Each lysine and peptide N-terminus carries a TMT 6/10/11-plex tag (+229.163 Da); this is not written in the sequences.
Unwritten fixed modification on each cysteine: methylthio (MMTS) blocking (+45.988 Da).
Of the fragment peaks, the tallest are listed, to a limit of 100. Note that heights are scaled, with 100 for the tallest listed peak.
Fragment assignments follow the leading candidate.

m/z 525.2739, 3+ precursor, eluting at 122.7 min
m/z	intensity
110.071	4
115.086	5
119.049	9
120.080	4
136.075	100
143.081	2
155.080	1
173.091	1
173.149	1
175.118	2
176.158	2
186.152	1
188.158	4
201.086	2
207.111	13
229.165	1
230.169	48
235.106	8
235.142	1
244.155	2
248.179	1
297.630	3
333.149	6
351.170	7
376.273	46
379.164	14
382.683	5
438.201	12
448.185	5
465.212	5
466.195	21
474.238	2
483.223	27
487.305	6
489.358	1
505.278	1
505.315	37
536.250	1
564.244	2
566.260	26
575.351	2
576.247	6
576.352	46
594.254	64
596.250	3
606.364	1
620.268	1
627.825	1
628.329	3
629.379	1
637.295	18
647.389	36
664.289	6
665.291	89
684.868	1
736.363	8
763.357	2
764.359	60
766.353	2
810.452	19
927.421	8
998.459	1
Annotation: y1 at 376.273, y2 at 505.315, y3 at 576.352, y4 at 647.389, y5 at 810.452, b1 at 379.164, b2 at 466.195, b3 at 594.254, b4 at 665.291, b5 at 764.359, b6 at 927.421, b7 at 998.459, y2-H2O at 487.305, y2-H2O++ at 244.155, y4-H2O at 629.379, b2-H2O at 448.185, b3-H2O at 576.247, a1 at 351.170, a2 at 438.201, a3 at 566.260, a4 at 637.295, a5 at 736.363, internal AA-CO at 115.086, internal AA at 143.081, internal AE-CO at 173.091, internal AE at 201.086, internal YA-CO at 207.111, internal YA at 235.106, imm. Y at 136.075, tag ion at 230.169
Best hit: CSQAVYAAEK (high)
Calculated mass: 1572.8046 Da | Share of listed intensity explained: 87% | Cleavages seen: 9 of 9 | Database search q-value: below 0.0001

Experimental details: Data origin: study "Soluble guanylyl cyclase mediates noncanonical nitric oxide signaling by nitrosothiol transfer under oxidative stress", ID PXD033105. The study covers Mus musculus and Rattus norvegicus. Proteins digested with trypsin, TMT 10-plex labelled, pooled, high-pH RP fractionated; biotinylated (formerly S-nitrosated) peptides enriched by avidin affinity; nano-LC C18 on Orbitrap, data-dependent CID MS/MS. The proteins were cleaved with trypsin. The mass spectrometer used for acquisition was Q Exactive HF.